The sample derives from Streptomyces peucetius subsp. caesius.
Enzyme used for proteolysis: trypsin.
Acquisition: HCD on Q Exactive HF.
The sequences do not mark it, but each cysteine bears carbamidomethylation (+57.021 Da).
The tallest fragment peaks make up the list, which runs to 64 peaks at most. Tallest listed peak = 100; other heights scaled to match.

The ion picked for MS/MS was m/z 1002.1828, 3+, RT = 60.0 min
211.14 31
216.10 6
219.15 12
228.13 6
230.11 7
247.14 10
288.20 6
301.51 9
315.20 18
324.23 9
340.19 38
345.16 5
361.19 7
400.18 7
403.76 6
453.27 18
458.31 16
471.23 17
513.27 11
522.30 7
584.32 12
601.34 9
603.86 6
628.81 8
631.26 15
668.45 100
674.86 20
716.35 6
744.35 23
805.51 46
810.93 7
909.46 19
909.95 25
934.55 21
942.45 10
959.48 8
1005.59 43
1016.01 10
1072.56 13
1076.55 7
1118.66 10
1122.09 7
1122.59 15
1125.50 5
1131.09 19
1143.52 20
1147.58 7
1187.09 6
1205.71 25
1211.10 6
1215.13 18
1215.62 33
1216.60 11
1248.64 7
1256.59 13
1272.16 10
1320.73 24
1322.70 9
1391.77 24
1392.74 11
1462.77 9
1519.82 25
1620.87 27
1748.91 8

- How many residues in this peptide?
  Number of residues: 28.

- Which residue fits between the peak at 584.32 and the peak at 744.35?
  The residue mass of cysteine (C) with carbamidomethylation is 160.03, which matches the gap of 160.03.

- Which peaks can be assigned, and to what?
  288.20	y2
458.31	y4
668.45	y6
805.51	y7
934.55	y8
1005.59	y9
1118.66	y10
1205.71	y11
1320.73	y12
1391.77	y13
1462.77	y14
1519.82	y15
1620.87	y16
810.93	y16 2+
1748.91	y17
1131.09	y22 2+
1211.10	y23 2+
211.14	b2
324.23	b3
453.27	b4
584.32	b5
744.35	b6
942.45	b8
1143.52	b10
1256.59	b11
1122.09	y22-H2O 2+
1122.59	y22-NH3 2+
1125.50	b10-H2O
716.35	a6
228.13	int. NL
230.11	int. QT
340.19	int. PLE
400.18	int. PTSN
471.23	int. PLEM
513.27	int. PTSNL
631.26	int. PLEMC

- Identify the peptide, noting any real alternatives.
  IPLEMCPTSNLQTGAADSIAEHPIGLLR
Chance of being right: 99%
Other contenders: none found

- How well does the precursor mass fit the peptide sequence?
  Computed m/z 1002.1792, giving +3.6 ppm error.

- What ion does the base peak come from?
  m/z 668.45 represents y6, namely the last 6 residues (PIGLLR), charge 1+.

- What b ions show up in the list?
  b2, b3, b4, b5, b6, b8, b10 and b11.